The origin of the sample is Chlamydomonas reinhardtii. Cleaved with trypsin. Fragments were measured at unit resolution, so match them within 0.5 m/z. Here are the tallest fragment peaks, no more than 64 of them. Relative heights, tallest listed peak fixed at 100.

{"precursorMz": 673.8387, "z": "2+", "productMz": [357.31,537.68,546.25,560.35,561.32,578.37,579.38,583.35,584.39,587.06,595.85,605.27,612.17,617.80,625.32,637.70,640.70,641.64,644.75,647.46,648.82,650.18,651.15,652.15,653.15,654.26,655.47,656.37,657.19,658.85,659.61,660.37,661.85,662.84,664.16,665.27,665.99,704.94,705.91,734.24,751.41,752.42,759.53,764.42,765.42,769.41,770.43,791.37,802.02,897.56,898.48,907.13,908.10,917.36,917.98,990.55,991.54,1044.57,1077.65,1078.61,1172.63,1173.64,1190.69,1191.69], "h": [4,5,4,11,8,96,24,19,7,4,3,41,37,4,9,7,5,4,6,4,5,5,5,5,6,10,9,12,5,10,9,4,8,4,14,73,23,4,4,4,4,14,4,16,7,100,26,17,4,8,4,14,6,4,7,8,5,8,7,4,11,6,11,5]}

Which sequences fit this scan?
1. RLSPEADQFQR	0.99

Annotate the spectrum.
b3 357.31 | y4-H2O 560.35 | y4 578.37 | y4 isotope 579.38 | b5 583.35 | b5 isotope 584.39 | y10++ 595.85 | p-H2O++ 665.27 | b7-H2O 751.41 | b7-NH3 752.42 | y6 764.42 | y6 isotope 765.42 | b7 769.41 | b7 isotope 770.43 | b8 897.56 | b8 isotope 898.48 | y8 990.55 | y8 isotope 991.54 | b9 1044.57 | y9 1077.65 | y9 isotope 1078.61 | b10 1172.63 | y10 1190.69 | y10 isotope 1191.69

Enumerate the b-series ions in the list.
b3, b5, b7, b8, b9 and b10.

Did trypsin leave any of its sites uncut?
1 missed, following R1.

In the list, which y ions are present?
y4, y6, y8, y9 and y10.

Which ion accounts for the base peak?
The ion b7 accounts for m/z 769.41: the first 7 residues (RLSPEAD), charge 1+.